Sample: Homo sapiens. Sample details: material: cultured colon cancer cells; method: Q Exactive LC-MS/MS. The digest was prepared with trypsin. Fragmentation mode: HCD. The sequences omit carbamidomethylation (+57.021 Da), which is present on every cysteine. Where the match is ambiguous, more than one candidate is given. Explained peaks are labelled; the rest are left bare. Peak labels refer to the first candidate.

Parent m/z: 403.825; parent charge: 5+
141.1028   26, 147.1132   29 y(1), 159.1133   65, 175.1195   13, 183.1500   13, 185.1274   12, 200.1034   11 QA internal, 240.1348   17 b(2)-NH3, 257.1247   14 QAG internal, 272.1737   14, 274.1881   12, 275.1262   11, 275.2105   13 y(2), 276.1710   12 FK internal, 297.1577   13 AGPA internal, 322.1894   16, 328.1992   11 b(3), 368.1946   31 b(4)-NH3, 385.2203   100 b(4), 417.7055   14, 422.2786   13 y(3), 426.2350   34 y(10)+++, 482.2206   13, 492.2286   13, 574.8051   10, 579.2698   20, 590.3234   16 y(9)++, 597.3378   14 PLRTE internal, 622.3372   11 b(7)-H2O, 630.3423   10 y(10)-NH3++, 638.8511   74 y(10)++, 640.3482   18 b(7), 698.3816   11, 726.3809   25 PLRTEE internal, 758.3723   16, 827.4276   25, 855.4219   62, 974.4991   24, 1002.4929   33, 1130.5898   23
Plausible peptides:
* KQAGPASVPLRTEEEFKK, fairly high
Mods: none
Formula: C89H147N25O28
Calculated monoisotopic mass: 2014.0847 Da
Share of listed intensity explained: 51%
Protein match: Protein disulfide-isomerase A3 (PDIA3, P30101)
Organism: Homo sapiens
Measured neutral mass: 2014.089 Da
Stretches of unproven order: K1-A3, P5-S7, L10-E15